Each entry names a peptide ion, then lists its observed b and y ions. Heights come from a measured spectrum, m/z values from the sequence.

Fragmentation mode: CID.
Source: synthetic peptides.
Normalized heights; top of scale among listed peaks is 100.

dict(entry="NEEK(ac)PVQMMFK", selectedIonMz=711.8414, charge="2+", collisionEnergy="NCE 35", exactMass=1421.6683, ms2={244.09: (6, "b(2)"), 294.18: (3, "y(2)"), 373.14: (7, "b(3)"), 425.22: (7, "y(3)"), 440.72: (2, "y(7)²⁺"), 499.73: (1, "b(8)²⁺"), 525.78: (7, "y(8)²⁺"), 543.24: (35, "b(4)"), 556.26: (11, "y(4)"), 565.25: (2, "b(9)²⁺"), 590.30: (17, "y(9)²⁺"), 638.79: (8, "b(10)²⁺"), 640.29: (2, "b(5)"), 654.82: (5, "y(10)²⁺"), 684.32: (15, "y(5)"), 739.36: (5, "b(6)"), 783.39: (2, "y(6)"), 867.42: (5, "b(7)"), 880.44: (100, "y(7)"), 998.46: (3, "b(8)"), 1050.55: (18, "y(8)"), 1129.50: (6, "b(9)"), 1179.59: (13, "y(9)"), 1276.57: (7, "b(10)")})

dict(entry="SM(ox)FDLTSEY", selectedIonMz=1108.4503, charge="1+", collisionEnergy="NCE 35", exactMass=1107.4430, ms2={382.14: (2, "b(3)"), 398.16: (2, "y(3)"), 497.17: (9, "b(4)"), 499.20: (3, "y(4)"), 610.25: (21, "b(5)"), 612.29: (5, "y(5)"), 711.30: (36, "b(6)"), 727.31: (5, "y(6)"), 798.33: (20, "b(7)"), 874.38: (17, "y(7)"), 927.38: (100, "b(8)")})

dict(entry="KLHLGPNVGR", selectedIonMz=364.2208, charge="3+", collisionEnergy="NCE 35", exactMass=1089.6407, ms2={166.11: (1, "y(3)²⁺"), 175.12: (2, "y(1)"), 223.13: (3, "y(4)²⁺"), 232.14: (29, "y(2)"), 242.19: (3, "b(2)"), 246.67: (1, "b(4)²⁺"), 271.66: (100, "y(5)²⁺"), 275.18: (13, "b(5)²⁺"), 300.17: (36, "y(6)²⁺"), 323.71: (8, "b(6)²⁺"), 331.21: (25, "y(3)"), 356.71: (9, "y(7)²⁺"), 379.25: (16, "b(3)"), 380.73: (7, "b(7)²⁺"), 425.24: (10, "y(8)²⁺"), 430.26: (5, "b(8)²⁺"), 445.25: (23, "y(4)"), 481.78: (20, "y(9)²⁺"), 492.33: (8, "b(4)"), 542.30: (25, "y(5)"), 549.35: (10, "b(5)"), 599.33: (15, "y(6)"), 712.41: (4, "y(7)")})

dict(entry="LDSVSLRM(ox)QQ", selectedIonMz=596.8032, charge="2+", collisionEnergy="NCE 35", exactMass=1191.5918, ms2={229.12: (7, "b(2)"), 275.14: (5, "y(2)"), 316.15: (10, "b(3)"), 346.18: (2, "y(5)²⁺"), 386.22: (4, "b(7)²⁺"), 389.70: (9, "y(6)²⁺"), 415.22: (7, "b(4)"), 422.17: (12, "y(3)"), 439.23: (6, "y(7)²⁺"), 459.74: (6, "b(8)²⁺"), 482.75: (38, "y(8)²⁺"), 502.25: (8, "b(5)"), 523.77: (41, "b(9)²⁺"), 540.26: (18, "y(9)²⁺"), 578.27: (100, "y(4)"), 615.33: (5, "b(6)"), 691.36: (24, "y(5)"), 771.44: (23, "b(7)"), 778.39: (91, "y(6)"), 877.46: (12, "y(7)"), 918.47: (18, "b(8)"), 964.49: (10, "y(8)"), 1046.53: (51, "b(9)"), 1079.52: (2, "y(9)")})